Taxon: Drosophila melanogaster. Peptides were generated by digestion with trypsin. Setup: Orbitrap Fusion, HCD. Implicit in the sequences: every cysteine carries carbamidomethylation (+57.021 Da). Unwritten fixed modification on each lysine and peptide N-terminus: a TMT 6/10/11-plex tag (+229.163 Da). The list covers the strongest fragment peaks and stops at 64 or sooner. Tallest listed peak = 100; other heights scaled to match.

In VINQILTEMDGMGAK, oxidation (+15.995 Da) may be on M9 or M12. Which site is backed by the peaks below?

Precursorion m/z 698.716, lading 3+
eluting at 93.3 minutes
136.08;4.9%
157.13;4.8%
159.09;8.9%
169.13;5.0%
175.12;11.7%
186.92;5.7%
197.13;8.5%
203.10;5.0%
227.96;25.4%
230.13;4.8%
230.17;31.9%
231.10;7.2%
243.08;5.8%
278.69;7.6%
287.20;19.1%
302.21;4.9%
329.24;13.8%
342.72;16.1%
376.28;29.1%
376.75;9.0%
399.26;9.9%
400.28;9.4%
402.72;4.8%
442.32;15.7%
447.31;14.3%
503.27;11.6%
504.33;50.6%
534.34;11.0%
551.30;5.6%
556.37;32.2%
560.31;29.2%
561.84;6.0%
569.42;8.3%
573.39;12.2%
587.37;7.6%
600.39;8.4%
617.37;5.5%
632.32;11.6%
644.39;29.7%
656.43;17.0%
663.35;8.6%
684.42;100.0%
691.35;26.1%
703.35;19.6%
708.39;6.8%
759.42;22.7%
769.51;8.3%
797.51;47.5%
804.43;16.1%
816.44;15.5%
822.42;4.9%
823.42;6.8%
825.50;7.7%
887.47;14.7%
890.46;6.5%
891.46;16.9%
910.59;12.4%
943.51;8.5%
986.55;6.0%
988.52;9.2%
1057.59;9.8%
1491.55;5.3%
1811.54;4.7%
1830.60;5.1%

Placement on M12 fits y5 at 708.39 and y6 at 823.42; placement on M9 does not. The site of modification is M12; the peptide is VINQILTEMDGM[Oxidation]GAK.

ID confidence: almost certain
Fragment annotation:
376.28 → y1
447.31 → y2
504.33 → y3
708.39 → y5
823.42 → y6
329.24 → b1
442.32 → b2
556.37 → b3
684.42 → b4
797.51 → b5
910.59 → b6
587.37 → y4-CH4SO
644.39 → y5-CH4SO
759.42 → y6-CH4SO
890.46 → y7-CH4SO
656.43 → a4
769.51 → a5
230.17 → tag ion